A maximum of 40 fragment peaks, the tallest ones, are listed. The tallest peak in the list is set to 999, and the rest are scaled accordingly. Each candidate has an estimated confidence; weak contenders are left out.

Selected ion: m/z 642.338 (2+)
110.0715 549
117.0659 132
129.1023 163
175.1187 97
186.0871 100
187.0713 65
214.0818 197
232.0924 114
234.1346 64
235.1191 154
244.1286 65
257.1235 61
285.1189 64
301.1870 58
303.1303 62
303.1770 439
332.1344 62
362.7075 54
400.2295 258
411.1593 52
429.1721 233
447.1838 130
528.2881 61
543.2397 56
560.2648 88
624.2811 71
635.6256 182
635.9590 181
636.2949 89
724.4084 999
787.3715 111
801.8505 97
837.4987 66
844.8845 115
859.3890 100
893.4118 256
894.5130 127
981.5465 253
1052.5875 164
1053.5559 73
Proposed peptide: [+57.0215]-SSASGLPVQPQR
Confidence: 70%
Labelled peaks: 724.4084 y_6, 303.1770 y_2, 400.2295 y_3, 981.5465 y_9, 429.1721 b_5-H2O, 214.0818 b_2-H2O, 1052.5875 y_10, 117.0659 a_1, 447.1838 b_5, 894.5130 y_8, 232.0924 b_2, 175.1187 y_1, 560.2648 b_6, 837.4987 y_7, 285.1189 b_3-H2O, 303.1303 b_3, 528.2881 y_4, 362.7075 y_6^2

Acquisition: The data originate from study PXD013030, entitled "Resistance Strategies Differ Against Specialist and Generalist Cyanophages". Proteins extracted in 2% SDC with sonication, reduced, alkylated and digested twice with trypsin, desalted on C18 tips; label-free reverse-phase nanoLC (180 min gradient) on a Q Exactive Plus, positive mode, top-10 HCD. Sample conditions: organism: Synechococcus; treatment: cyanophage infection. Proteins were proteolysed with trypsin. Fragmentation: HCD.